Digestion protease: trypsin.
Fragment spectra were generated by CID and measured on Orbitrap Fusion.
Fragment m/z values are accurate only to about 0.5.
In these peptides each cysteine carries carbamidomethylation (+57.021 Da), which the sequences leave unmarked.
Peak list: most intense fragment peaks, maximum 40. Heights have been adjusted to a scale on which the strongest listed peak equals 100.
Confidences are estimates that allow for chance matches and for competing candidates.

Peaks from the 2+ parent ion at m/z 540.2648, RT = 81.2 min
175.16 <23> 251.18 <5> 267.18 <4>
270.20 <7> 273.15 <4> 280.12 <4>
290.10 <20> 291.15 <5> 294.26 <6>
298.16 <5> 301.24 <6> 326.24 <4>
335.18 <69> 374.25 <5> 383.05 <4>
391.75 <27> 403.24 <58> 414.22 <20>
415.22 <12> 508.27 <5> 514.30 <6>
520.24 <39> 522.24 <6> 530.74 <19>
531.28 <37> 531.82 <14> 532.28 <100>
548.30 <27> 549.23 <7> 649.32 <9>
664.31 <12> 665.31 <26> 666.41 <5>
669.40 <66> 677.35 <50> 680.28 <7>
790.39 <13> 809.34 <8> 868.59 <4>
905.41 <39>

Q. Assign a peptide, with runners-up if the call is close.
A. (-17.03)-QWLHEIDR - 0.99

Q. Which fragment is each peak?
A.
175.16  y1
290.10  y2
403.24  y3
532.28  y4
669.40  y5
335.18  y5^2
391.75  y6^2
298.16  b2
548.30  b4
677.35  b5
790.39  b6
905.41  b7
273.15  y2-NH3
514.30  y4-H2O
326.24  y5-H2O^2
280.12  b2-H2O
270.20  a2
649.32  a5
531.28  precursor-H2O^2
549.23  b4 isotope

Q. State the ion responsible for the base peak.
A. At m/z 532.28: y4, corresponding to the last 4 residues (EIDR), charge 1+.